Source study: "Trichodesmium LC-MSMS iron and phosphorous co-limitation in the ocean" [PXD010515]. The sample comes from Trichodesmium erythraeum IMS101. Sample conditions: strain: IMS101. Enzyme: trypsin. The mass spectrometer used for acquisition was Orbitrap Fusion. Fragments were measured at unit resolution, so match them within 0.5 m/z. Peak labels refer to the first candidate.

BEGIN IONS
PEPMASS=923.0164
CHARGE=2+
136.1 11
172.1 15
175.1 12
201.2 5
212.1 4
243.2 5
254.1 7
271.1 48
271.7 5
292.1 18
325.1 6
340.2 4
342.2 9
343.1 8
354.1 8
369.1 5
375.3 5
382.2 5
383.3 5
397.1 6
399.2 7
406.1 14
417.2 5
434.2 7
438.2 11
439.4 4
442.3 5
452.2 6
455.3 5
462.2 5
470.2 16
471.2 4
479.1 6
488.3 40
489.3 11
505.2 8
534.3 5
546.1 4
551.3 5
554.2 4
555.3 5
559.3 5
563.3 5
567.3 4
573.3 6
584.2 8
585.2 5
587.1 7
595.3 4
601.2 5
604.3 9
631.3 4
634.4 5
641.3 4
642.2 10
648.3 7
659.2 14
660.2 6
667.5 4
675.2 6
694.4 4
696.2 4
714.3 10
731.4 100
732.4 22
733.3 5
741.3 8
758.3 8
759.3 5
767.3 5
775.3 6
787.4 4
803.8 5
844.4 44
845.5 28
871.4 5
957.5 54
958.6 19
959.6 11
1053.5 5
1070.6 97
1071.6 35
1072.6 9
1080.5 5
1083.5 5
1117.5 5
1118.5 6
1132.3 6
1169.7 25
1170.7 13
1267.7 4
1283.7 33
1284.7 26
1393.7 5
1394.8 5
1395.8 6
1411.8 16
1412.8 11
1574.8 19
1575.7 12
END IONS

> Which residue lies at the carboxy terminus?
Arginine (R).

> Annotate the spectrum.
175.1 is y(1) +R | 375.3 is y(3) +LS | 488.3 is y(4) +I | 731.4 is y(7) +GAD | 844.4 is y(8) +I | 957.5 is y(9) +L | 1070.6 is y(10) +L | 1169.7 is y(11) +V | 1283.7 is y(12) +N | 642.2 is y(12)²⁺ | 1411.8 is y(13) +Q | 1574.8 is y(14) +Y | 172.1 is b(2) +NG | 271.1 is b(3) +V | 434.2 is b(4) +Y | 775.3 is b(7) +QNV | 714.3 is y(7)-NH3 | 1053.5 is y(10)-NH3 | 1393.7 is y(13)-H2O | 254.1 is b(3)-NH3 | 417.2 is b(4)-NH3 | 659.2 is b(6)-NH3 | 758.3 is b(7)-NH3 | 871.4 is b(8)-NH3 | 243.2 is a(3) | 406.1 is a(4) | 534.3 is a(5) | 648.3 is a(6) | 470.2 is y(4)-H2O or y(9)-H2O²⁺ | 136.1 is immonium Y | 489.3 is y(4) isotope | 660.2 is b(6)-NH3 isotope | 732.4 is y(7) isotope | 759.3 is b(7)-NH3 isotope | 845.5 is y(8) isotope | 958.6 is y(9) isotope | 1071.6 is y(10) isotope | 1170.7 is y(11) isotope | 1284.7 is y(12) isotope | 1412.8 is y(13) isotope | 1575.7 is y(14) isotope

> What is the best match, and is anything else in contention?
NGVYQNVLLIGADILSR
Match confidence: 99%
Runners-up: none found